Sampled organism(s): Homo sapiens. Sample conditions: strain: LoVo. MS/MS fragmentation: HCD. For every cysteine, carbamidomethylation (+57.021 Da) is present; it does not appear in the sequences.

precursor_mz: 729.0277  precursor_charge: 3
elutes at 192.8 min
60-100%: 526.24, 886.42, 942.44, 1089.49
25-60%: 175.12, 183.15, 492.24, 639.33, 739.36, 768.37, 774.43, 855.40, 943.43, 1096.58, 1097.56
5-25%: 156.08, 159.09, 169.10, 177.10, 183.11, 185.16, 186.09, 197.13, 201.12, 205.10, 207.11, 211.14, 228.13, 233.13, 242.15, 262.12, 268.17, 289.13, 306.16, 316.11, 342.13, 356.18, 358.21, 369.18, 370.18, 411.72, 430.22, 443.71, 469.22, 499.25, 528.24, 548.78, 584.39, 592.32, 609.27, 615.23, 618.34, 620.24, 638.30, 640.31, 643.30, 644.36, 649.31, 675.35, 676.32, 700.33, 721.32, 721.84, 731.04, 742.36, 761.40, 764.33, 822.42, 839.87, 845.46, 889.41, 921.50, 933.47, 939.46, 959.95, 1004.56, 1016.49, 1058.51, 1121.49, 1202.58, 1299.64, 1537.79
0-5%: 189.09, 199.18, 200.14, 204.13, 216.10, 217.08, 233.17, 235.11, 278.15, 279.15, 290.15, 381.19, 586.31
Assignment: M[Oxidation]LQNHVFPLFSSELGYMR - near certain
Modifications: oxidation on M1
Formula: C99H149N25O27S2
Theoretical neutral mass: 2184.0496 Da
Precursor error: +5.3 ppm
Organism: Homo sapiens
Precursor neutral mass: 2184.061 Da
Fragment assignments:
m/z 175.12: y1
m/z 306.16: y2
m/z 469.22: y3
m/z 526.24: y4
m/z 639.33: y5
m/z 768.37: y6
m/z 855.40: y7
m/z 942.44: y8
m/z 1089.49: y9
m/z 1202.58: y10
m/z 1299.64: y11
m/z 739.36: b6
m/z 370.18: b6++
m/z 886.42: b7
m/z 443.71: b7++
m/z 492.24: b8++
m/z 1096.58: b9
m/z 548.78: b9++
m/z 289.13: y2-NH3
m/z 197.13: b2-CH4SO
m/z 700.33: b12-H2O++
m/z 233.13: a2
m/z 183.15: internal PL-CO
m/z 189.09: internal SE-CO
m/z 207.11: internal FS-CO
m/z 211.14: internal PL
m/z 217.08: internal SE
m/z 235.11: internal FS
m/z 242.15: internal LQ
m/z 358.21: internal FPL